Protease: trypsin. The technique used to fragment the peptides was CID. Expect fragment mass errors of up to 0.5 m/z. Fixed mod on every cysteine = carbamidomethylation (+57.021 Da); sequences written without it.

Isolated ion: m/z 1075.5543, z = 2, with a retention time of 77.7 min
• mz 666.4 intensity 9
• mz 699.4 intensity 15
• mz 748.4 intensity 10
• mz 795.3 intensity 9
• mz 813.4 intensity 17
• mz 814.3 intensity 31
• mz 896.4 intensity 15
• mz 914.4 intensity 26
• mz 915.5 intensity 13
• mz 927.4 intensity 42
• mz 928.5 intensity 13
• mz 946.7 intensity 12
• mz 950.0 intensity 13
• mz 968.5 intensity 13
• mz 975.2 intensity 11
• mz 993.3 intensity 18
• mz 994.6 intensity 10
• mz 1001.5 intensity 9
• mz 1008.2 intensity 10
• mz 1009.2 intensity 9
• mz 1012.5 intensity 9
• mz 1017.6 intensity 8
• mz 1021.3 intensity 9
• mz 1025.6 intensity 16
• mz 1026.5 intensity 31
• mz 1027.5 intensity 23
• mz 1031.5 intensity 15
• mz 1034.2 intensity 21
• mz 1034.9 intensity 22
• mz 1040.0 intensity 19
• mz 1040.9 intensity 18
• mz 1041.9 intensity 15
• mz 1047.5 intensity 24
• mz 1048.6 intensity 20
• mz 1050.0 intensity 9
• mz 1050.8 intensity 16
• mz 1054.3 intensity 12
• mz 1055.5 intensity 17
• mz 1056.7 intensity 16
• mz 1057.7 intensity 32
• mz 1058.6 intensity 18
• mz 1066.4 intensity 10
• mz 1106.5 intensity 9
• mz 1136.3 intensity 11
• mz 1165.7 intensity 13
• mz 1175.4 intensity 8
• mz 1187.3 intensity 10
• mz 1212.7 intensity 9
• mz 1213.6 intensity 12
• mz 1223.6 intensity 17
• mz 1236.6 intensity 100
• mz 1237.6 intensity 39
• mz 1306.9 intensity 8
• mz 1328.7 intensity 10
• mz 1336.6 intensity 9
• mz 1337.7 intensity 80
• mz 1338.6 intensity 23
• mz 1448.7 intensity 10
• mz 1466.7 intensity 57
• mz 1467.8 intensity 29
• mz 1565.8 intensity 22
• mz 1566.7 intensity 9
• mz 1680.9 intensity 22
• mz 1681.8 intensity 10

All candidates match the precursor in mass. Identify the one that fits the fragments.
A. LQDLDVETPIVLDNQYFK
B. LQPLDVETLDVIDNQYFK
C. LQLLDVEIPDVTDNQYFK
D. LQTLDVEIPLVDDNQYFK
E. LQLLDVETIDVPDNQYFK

Option A, LQDLDVETPIVLDNQYFK. The number of matched b and y ions is 13 for A, 11 for B, 7 for C, 5 for D and 5 for E.

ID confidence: 0.99
Peak annotations: y5 at 699.4, y6 at 814.3, y7 at 927.4, y8 at 1026.5, y10 at 1236.6, y11 at 1337.7, y12 at 1466.7, y14 at 1680.9, b7 at 813.4, b8 at 914.4, b11 at 1223.6, b12 at 1336.6, y12-H2O at 1448.7, b7-H2O at 795.3, b8-H2O at 896.4, b10-H2O at 1106.5, y13 or b14 at 1565.8, parent-H2O++ at 1066.4, b8 iso1 at 915.5, y7 iso1 at 928.5, y8 iso1 at 1027.5, y10 iso1 at 1237.6, y11 iso1 at 1338.6, y12 iso1 at 1467.8, y14 iso1 at 1681.8